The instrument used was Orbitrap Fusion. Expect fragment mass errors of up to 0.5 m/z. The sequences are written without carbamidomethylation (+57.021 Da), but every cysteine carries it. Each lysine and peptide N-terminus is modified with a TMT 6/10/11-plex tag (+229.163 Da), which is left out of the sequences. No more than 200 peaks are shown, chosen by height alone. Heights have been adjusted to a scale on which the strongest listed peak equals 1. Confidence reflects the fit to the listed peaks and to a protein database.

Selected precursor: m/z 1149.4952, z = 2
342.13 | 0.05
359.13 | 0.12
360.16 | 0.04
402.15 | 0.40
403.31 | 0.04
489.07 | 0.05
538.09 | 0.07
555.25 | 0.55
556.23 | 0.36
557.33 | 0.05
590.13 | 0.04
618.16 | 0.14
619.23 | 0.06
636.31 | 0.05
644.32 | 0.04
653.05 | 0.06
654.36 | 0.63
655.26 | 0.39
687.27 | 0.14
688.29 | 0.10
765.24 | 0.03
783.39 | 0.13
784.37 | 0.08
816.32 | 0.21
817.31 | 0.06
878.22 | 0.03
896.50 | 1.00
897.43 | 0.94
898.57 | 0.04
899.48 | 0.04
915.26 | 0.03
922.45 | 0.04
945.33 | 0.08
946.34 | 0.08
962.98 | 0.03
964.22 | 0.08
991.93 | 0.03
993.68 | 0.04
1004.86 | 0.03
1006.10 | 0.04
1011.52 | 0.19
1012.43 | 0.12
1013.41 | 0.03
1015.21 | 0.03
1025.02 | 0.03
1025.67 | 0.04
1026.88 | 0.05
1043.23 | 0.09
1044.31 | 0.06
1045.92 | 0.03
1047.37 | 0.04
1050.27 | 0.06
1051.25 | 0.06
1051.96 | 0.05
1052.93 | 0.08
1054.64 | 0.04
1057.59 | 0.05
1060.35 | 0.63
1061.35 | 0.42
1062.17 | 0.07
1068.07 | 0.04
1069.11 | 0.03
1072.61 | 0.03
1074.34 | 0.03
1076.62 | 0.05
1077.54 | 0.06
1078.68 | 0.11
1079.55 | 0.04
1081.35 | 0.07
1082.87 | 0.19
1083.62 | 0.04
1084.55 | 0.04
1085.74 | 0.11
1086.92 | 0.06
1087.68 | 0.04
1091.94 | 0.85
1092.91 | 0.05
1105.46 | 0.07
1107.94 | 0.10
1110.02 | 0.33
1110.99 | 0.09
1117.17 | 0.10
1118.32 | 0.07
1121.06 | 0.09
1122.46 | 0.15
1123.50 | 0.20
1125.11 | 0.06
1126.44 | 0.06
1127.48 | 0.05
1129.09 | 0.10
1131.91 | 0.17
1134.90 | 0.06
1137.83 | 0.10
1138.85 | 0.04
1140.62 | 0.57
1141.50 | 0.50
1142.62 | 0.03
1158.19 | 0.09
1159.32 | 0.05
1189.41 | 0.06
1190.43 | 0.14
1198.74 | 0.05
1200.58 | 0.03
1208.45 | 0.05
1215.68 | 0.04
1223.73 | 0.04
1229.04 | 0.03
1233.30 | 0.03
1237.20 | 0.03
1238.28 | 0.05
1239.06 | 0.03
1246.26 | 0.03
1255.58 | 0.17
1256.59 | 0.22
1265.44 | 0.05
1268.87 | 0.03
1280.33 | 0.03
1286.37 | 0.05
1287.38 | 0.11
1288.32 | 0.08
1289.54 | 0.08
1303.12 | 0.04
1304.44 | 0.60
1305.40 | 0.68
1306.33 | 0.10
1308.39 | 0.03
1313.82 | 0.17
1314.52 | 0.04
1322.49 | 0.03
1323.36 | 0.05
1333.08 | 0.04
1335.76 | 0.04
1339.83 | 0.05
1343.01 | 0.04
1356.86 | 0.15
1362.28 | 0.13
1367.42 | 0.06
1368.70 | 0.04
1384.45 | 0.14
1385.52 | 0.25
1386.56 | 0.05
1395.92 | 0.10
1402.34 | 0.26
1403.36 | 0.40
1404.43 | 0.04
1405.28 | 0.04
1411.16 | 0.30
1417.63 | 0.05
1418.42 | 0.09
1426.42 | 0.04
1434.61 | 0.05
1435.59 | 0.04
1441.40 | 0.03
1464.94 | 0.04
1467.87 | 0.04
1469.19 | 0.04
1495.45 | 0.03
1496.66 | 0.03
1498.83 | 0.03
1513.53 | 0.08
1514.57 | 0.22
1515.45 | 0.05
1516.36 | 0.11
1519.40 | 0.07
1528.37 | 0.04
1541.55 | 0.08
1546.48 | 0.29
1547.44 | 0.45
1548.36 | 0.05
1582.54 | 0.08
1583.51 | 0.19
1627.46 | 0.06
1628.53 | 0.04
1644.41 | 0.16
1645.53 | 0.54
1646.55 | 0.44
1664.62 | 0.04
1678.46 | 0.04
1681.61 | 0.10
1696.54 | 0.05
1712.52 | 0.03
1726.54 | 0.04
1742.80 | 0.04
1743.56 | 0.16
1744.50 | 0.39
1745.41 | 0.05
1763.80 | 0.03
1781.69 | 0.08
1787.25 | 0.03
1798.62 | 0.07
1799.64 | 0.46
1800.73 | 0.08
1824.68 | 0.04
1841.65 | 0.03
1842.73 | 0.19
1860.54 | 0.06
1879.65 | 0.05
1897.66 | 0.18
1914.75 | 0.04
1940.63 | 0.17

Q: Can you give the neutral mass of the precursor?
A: A neutral mass of 2296.976 Da follows from (m/z − 1.00728) × 2.

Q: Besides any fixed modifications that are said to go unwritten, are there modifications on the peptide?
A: Yes: phosphorylation on S5.

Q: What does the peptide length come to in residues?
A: Length: 18 residues.

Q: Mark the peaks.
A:
mz,ion
359.13,y3
555.25,y5
654.36,y6
783.39,y7
896.50,y8
1011.52,y9
1255.58,y11
402.15,b2
618.16,b4
1043.23,b7
1287.38,b9
1402.34,b10
1644.41,b12
1743.56,b13
342.13,y3-NH3
636.31,y6-H2O
1122.46,y10-H2O
1123.50,y10-NH3
687.27,b5-H3PO4
816.32,b6-H3PO4
945.33,b7-H3PO4
1060.35,b8-H3PO4
1189.41,b9-H3PO4
1304.44,b10-H3PO4
1384.45,b10-H2O
1417.63,b11-H3PO4
1546.48,b12-H3PO4
1645.53,b13-H3PO4
1742.80,b14-H3PO4
360.16,y3 13C
403.31,b2 13C
619.23,b4 13C
784.37,y7 13C
817.31,b6-H3PO4 13C
1012.43,y9 13C
1044.31,b7 13C
1061.35,b8-H3PO4 13C
1288.32,b9 13C
1646.55,b13-H3PO4 13C

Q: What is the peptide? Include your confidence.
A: GDSES[Phospho]EEDEDLEVPVPSR (good)